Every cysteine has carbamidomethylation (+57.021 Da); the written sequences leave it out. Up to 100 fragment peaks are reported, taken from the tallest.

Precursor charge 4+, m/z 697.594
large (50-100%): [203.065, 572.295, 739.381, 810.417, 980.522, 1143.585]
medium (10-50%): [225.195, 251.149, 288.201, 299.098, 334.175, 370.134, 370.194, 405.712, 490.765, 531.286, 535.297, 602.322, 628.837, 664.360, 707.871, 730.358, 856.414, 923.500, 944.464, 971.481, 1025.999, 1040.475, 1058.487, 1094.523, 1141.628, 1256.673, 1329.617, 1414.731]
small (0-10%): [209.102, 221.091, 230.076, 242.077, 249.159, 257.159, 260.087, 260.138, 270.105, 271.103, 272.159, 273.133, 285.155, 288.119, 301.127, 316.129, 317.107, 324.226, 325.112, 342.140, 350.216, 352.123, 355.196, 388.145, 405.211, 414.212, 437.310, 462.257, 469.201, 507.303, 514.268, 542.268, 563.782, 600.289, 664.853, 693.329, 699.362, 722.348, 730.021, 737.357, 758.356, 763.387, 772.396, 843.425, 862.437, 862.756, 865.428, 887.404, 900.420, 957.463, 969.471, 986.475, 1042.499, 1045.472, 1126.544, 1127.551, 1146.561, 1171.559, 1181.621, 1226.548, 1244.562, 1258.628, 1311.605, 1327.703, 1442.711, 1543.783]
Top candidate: SDGGAVLHYGTWESAIYGLAHANELR
Confidence: 0.99
Formula: C124H183N35O39
Theoretical neutral mass: 2786.3412 Da
Explained intensity: 83%
Cleavages seen: 20 of 25
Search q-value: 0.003
Observed mass: 2786.347 Da
Specificity: one end was not made by the enzyme
Peak assignments: 288.201 y2 | 531.286 y4 | 602.322 y5 | 739.381 y6 | 370.194 y6 2+ | 810.417 y7 | 405.712 y7 2+ | 923.500 y8 | 462.257 y8 2+ | 980.522 y9 | 490.765 y9 2+ | 1143.585 y10 | 572.295 y10 2+ | 1256.673 y11 | 628.837 y11 2+ | 1327.703 y12 | 664.360 y12 2+ | 1414.731 y13 | 707.871 y13 2+ | 1543.783 y14 | 772.396 y14 2+ | 865.428 y15 2+ | 944.464 y17 2+ | 1025.999 y18 2+ | 1094.523 y19 2+ | 730.021 y19 3+ | 843.425 y23 3+ | 862.437 y24 3+ | 203.065 b2 | 260.087 b3 | 317.107 b4 | 388.145 b5 | 600.289 b7 | 737.357 b8 | 900.420 b9 | 1058.487 b11 | 1244.562 b12 | 722.348 y6-NH3 | 1126.544 y10-NH3 | 563.782 y10-NH3 2+ | 699.362 y13-NH3 2+ | 763.387 y14-H2O 2+ | 242.077 b3-H2O | 299.098 b4-H2O | 370.134 b5-H2O | 469.201 b6-H2O | 1040.475 b11-H2O | 1226.548 b12-H2O | 693.329 p-NH3 4+ | 209.102 internal AH | 221.091 internal YG | 230.076 internal DGG | 251.149 internal LH | 270.105 internal ESA-H2O | 272.159 internal SAI | 273.133 internal HY-CO | 285.155 internal GGAV | 288.119 internal ESA | 301.127 internal HY | 316.129 internal WE | 334.175 internal IYG | 350.216 internal VLH | 405.211 internal AIYG | 414.212 internal LHY | 730.358 y19 3+ 13C | 1127.551 y10-NH3 13C

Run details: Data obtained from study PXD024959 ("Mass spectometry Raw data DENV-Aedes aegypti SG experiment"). The study's record names Aedes aegypti and Dengue virus. The study looks for Aedes aegypti salivary gland proteins that bind dengue virus particles. Sucrose-purified DENV2 virions were incubated with or without salivary gland extract, re-purified on a sucrose gradient and analysed by LC-MS/MS in three biological replicates. Candidate binders were then tested by RNAi in cells and mosquitoes. Protease: trypsin.